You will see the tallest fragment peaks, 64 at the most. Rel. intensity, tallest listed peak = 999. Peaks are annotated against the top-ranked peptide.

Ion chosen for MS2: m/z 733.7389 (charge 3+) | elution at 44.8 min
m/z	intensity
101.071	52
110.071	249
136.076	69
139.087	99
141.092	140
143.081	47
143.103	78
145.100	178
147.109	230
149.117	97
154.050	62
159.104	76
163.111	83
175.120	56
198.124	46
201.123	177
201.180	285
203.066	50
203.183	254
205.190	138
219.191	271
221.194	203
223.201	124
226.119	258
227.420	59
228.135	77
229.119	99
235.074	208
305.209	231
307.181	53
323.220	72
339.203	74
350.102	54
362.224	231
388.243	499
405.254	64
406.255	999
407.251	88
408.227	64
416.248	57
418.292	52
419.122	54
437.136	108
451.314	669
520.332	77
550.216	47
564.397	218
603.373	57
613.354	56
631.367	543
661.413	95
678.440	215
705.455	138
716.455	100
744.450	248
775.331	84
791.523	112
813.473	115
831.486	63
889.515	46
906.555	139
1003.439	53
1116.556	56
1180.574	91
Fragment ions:
m/z 406.26: b1
m/z 451.31: y1
m/z 631.37: b3
m/z 744.45: b4
m/z 305.21: intact tag
m/z 564.40: y2
m/z 678.44: y3
m/z 906.56: y5
m/z 813.47: b5-18
m/z 791.52: y4
m/z 716.46: a4
m/z 661.41: y3-17
m/z 1180.57: b8
m/z 339.20: int(PQI)
m/z 831.49: b5
m/z 603.37: a3
m/z 613.35: b3-18
m/z 350.10: int(M(ox)SD)
m/z 101.07: Imm-Q
m/z 889.52: y5-17
Match: (itraq8)-TPQISM(ox)SDIDLNLK(itraq8) (99%)
Modifications: an iTRAQ 8-plex tag on the N-terminus, oxidation on M6 and an iTRAQ 8-plex tag on K14; Monoisotopic mass: 2198.2078 Da; Measured neutral mass: 2198.195 Da; Residues whose order the peaks leave open: P2-Q3, M6-D8

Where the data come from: This sample is of Capra hircus origin. Enzyme: trypsin. MS/MS acquired on Q Exactive HF.